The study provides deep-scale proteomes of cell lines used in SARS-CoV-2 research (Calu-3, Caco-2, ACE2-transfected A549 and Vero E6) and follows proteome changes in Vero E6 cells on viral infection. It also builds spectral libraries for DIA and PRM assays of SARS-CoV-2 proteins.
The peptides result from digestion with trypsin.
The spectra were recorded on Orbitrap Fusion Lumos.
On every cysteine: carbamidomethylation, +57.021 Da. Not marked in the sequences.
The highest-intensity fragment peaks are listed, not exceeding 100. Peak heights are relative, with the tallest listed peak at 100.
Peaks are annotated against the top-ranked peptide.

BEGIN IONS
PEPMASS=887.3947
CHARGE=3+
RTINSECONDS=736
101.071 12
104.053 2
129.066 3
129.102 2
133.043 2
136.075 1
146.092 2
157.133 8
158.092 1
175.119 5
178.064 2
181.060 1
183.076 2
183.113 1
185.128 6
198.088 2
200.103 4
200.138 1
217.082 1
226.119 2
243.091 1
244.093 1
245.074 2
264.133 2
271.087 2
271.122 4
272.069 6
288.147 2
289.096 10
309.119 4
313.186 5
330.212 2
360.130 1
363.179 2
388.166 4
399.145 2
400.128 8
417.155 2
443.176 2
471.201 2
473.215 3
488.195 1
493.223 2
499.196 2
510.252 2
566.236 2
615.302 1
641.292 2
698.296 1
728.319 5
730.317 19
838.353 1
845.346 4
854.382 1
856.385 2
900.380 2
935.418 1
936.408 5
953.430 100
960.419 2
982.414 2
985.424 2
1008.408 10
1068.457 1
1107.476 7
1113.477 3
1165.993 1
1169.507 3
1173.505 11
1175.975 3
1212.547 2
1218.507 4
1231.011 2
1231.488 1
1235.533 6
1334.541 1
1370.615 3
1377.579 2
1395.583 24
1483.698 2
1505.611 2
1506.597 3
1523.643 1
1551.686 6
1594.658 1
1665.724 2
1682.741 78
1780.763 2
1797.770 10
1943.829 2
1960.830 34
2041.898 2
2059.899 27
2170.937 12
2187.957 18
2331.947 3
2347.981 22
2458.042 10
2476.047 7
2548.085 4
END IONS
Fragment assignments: y1 at 175.119 | y3 at 363.179 | y4 at 510.252 | y5 at 641.292 | y6 at 728.319 | y7 at 856.385 | y8 at 953.430 | y9 at 1068.457 | y10 at 1169.507 | y13 at 1551.686 | y14 at 1682.741 | y15 at 1797.770 | y16 at 1960.830 | y17 at 2059.899 | y18 at 2187.957 | y19 at 2347.981 | y20 at 2476.047 | b2 at 185.128 | b3 at 313.186 | b4 at 473.215 | b14(2+) at 854.382 | y1-NH3 at 158.092 | y2-H2O at 288.147 | y4-NH3 at 493.223 | y8-H2O at 935.418 | y8-NH3 at 936.408 | y12-H2O at 1377.579 | y14-NH3 at 1665.724 | y17-H2O at 2041.898 | y18-NH3 at 2170.937 | y19-NH3(2+) at 1165.993 | y20-H2O at 2458.042 | b8-H2O at 960.419 | a2 at 157.133 | internal AQ at 200.103 | internal TD at 217.082 | internal PQ at 226.119 | internal QC at 289.096 | internal AQC at 360.130 | internal CQV at 388.166 | internal QCQ at 417.155 | internal PETD at 443.176 | internal YDMR at 566.236 | imm. Q at 101.071 | imm. M at 104.053 | imm. C(cam) at 133.043 | imm. Y at 136.075
What it could be:
  LAQCQVYDMRPETDPQSMFGMR	0.99
Elemental formula: C111H174N32O36S4; Calculated monoisotopic mass: 2659.1651 Da; Precursor mass error: -1.1 ppm; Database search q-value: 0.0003; Measured neutral mass: 2659.162 Da; Residues whose order the peaks leave open: L1-A2, R10-E12, G20-M21